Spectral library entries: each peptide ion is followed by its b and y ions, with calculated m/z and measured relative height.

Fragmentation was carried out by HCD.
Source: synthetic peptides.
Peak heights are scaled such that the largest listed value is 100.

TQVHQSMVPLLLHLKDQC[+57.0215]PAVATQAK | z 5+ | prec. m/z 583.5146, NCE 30
147.113/30.9 (y1)
218.150/12.0 (y2)
230.114/43.0 (b2)
329.182/10.7 (b3)
341.169/10.6 (b6(2+))
393.229/50.1 (y8(2+))
447.256/10.1 (y4)
518.293/87.5 (y5)
561.292/9.4 (b10(2+))
617.362/90.0 (y6)
658.835/10.6 (y12(2+))
668.375/59.0 (y18(3+))
681.331/15.1 (b6)
688.399/33.3 (y7)
715.377/35.7 (y13(2+))
783.906/44.4 (y14(2+))
785.452/100.0 (y8)
812.372/50.6 (b7)
840.448/26.2 (y15(2+))
911.440/28.6 (b8)
1002.059/16.4 (y18(2+))

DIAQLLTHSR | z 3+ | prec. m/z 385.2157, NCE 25
175.119/5.8 (y1)
229.118/32.5 (b2)
250.632/5.9 (y4(2+))
262.151/10.2 (y2)
300.155/2.9 (b3)
307.174/7.7 (y5(2+))
363.716/27.4 (y6(2+))
399.210/20.2 (y3)
427.746/12.6 (y7(2+))
446.748/3.0 (b8(2+))
463.264/100.0 (y8(2+))
500.258/62.7 (y4)
541.298/0.9 (b5)
613.342/66.6 (y5)
726.426/87.5 (y6)

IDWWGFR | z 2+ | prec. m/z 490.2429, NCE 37
175.119/45.5 (y1)
229.118/18.9 (b2)
322.187/6.5 (y2)
379.209/64.5 (y3)
415.198/2.2 (b3)
565.288/82.6 (y4)
751.367/100.0 (y5)
805.367/1.8 (b6)
866.394/75.6 (y6)

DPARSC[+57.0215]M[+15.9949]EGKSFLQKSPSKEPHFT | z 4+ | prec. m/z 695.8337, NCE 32
120.066/20.9 (y1)
213.087/20.4 (b2)
267.134/65.8 (y2)
284.124/7.4 (b3)
344.148/8.9 (b6(2+))
404.193/23.4 (y3)
417.665/9.6 (b7(2+))
423.211/4.7 (y7(2+))
440.225/13.5 (b4)
471.738/82.1 (y8(2+))
482.187/4.4 (b8(2+))
501.246/100.0 (y4)
515.254/35.9 (y9(2+))
574.745/6.4 (b10(2+))
579.301/11.9 (y10(2+))
606.656/6.5 (y16(3+))
613.622/37.4 (b16(3+))
618.261/11.0 (b11(2+))
643.330/6.1 (y11(2+))
687.288/15.7 (b6)
748.337/16.8 (b13(2+))
758.383/15.8 (y6)
760.696/10.2 (b20(3+))
812.366/26.3 (b14(2+))
816.923/18.5 (y14(2+))
838.734/17.8 (b22(3+))
845.415/32.7 (y7)
876.414/20.8 (b15(2+))
919.930/10.7 (b16(2+))
942.468/73.4 (y8)
963.366/14.9 (b8)
1020.387/6.2 (b9)
1029.500/22.2 (y9)
1148.482/4.8 (b10)
1157.595/4.3 (y10)